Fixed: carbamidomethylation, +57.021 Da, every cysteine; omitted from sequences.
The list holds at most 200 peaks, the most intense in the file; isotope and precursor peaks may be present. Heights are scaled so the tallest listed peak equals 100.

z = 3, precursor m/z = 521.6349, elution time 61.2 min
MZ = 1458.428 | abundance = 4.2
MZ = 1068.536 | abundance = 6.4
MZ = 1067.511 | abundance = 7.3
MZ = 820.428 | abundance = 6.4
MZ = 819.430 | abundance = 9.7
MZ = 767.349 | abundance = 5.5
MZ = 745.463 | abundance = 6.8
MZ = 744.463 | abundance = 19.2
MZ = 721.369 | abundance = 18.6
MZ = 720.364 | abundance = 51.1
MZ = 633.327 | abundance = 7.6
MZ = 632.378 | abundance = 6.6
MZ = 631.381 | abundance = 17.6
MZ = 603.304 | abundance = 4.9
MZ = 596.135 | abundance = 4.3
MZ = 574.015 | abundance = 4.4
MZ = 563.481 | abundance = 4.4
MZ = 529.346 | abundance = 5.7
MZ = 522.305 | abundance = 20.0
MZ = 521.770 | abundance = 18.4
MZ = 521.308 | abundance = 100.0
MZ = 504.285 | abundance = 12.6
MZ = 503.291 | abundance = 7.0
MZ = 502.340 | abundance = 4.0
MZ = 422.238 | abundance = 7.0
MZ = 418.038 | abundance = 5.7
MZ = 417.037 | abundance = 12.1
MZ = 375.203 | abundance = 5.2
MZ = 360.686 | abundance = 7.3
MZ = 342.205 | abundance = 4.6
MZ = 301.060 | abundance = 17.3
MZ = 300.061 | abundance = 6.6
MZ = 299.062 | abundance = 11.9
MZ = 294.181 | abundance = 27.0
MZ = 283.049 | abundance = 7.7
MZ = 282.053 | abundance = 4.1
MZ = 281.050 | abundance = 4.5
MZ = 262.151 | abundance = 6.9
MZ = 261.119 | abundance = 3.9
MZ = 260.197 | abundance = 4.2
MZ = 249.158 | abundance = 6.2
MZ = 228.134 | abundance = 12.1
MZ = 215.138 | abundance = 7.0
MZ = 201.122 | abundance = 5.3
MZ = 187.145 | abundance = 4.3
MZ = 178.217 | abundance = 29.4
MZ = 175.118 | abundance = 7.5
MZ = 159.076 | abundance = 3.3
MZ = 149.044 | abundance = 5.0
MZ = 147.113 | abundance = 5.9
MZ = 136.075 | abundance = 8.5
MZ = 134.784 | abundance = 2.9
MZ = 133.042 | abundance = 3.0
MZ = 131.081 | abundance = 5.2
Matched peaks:
mz,ion
175.118,y1
262.151,y2
504.285,y3
633.327,y4
720.364,y5
360.686,y5++
819.430,y6
502.340,b4
631.381,b5
744.463,b6
632.378,b5 13C
721.369,y5 13C
745.463,b6 13C
820.428,y6 13C
Top candidate: KLFLEIVSEK[GG]SR
Match confidence: confident
Mods: a diglycine remnant of ubiquitin on K10
Elemental formula: C70H119N19O21
Monoisotopic mass: 1561.8828 Da
Matched intensity: 31%
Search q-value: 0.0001
Precursor neutral mass: 1561.883 Da

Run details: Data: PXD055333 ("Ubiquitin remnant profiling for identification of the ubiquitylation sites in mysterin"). In terms of species, the sample is from Homo sapiens. Experimental condition: strain: HEK293T; material: cells; genotype: mysterin RING finger and ATPase mutant (H4014N/K2426A/K2775A) overexpression; extract: K-ε-GG ubiquitin remnant peptide enrichment. Protease for the digest: trypsin. Fragmentation by HCD; spectra measured on Orbitrap Fusion Lumos.